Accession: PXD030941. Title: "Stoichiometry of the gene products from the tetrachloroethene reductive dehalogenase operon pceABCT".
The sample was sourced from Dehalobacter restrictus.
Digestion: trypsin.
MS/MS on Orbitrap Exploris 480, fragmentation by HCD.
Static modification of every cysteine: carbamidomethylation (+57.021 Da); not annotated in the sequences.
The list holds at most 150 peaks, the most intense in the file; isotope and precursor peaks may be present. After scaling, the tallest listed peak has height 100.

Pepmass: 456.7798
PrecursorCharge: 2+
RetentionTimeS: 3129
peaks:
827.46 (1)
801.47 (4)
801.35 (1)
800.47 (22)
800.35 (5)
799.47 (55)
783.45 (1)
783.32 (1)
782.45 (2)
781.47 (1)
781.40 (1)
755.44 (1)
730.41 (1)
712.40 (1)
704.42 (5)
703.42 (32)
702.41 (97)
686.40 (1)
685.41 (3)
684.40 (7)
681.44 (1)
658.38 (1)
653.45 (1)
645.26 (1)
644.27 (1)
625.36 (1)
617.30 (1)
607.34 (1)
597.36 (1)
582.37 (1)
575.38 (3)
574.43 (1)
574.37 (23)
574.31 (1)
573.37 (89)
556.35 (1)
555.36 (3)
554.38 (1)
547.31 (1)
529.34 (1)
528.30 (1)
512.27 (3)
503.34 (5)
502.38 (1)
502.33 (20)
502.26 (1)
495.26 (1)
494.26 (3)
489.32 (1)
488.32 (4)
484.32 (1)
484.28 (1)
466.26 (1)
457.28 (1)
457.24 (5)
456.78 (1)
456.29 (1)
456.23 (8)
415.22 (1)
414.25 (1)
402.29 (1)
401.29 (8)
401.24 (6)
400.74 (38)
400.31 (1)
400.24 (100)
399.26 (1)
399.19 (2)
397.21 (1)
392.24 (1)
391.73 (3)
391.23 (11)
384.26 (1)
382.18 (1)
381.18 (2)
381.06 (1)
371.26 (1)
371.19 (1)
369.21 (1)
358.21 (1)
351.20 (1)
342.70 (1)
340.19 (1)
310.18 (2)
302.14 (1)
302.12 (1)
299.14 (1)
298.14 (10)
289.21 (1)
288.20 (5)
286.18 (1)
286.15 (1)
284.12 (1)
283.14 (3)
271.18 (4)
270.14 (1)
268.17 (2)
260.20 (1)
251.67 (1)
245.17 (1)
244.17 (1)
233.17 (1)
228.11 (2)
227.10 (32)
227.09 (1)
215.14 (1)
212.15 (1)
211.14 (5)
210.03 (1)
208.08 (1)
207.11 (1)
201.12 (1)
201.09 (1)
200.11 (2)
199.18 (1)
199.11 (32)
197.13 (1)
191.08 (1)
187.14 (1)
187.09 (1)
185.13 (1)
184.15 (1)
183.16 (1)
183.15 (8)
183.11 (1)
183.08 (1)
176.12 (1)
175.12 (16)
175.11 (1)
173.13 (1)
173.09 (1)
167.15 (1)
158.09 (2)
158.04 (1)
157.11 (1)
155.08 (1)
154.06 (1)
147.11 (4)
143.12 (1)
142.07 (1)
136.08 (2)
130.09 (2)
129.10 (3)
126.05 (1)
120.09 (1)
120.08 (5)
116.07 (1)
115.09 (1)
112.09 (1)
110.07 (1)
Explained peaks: [(175.12, "y1 +R"), (288.20, "y2 +I"), (401.29, "y3 +I"), (502.33, "y4 +T"), (251.67, "y4^2"), (573.37, "y5 +A"), (702.41, "y6 +E"), (799.47, "y7 +P"), (400.24, "y7^2"), (211.14, "b2 +IP"), (340.19, "b3 +E"), (512.27, "b5 +AT"), (625.36, "b6 +I"), (157.11, "y1-18"), (158.09, "y1-17"), (271.18, "y2-17"), (384.26, "y3-17"), (484.32, "y4-18"), (555.36, "y5-18"), (684.40, "y6-18"), (391.23, "y7-18^2"), (494.26, "b5-18"), (607.34, "b6-18"), (183.15, "a2"), (484.28, "a5"), (597.36, "a6"), (456.78, "prec^2"), (155.08, "int. AT-18"), (173.09, "int. AT"), (183.08, "int. EA-18"), (187.14, "int. TI-28"), (197.13, "int. TI-18"), (199.11, "int. PE-28"), (201.09, "int. EA"), (215.14, "int. TI"), (227.10, "int. PE"), (268.17, "int. ATI-18"), (284.12, "int. EAT-18"), (286.18, "int. ATI"), (298.14, "int. PEA"), (302.14, "int. EAT"), (399.19, "int. PEAT"), (399.26, "int. ATII"), (415.22, "int. EATI"), (112.09, "Imm-R-17"), (176.12, "y1 M+1"), (184.15, "a2 M+1"), (200.11, "int. PE-28 M+1"), (212.15, "b2 M+1"), (228.11, "int. PE M+1"), (289.21, "y2 M+1"), (299.14, "int. PEA M+1"), (391.73, "y7-18^2 M+1"), (392.24, "y7-18^2 M+2"), (400.74, "y7^2 M+1"), (401.24, "y7^2 M+2"), (402.29, "y3 M+1"), (457.28, "prec^2 M+1"), (495.26, "b5-18 M+1"), (503.34, "y4 M+1"), (574.37, "y5 M+1"), (575.38, "y5 M+2"), (685.41, "y6-18 M+1"), (703.42, "y6 M+1"), (704.42, "y6 M+2"), (800.47, "y7 M+1"), (801.47, "y7 M+2")]
Plausible peptides:
* IPEATIIR - 0.99
PTMs: none
Formula: C41H73N11O12
Error: +1.1 ppm
Cleavages seen: 7 of 7
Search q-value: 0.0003
Protein match: Redox-sensing transcriptional repressor Rex (rex, A0A857DKZ6)
Species: Dehalobacter restrictus
Neutral mass: 911.545 Da
Residues whose order the peaks leave open: none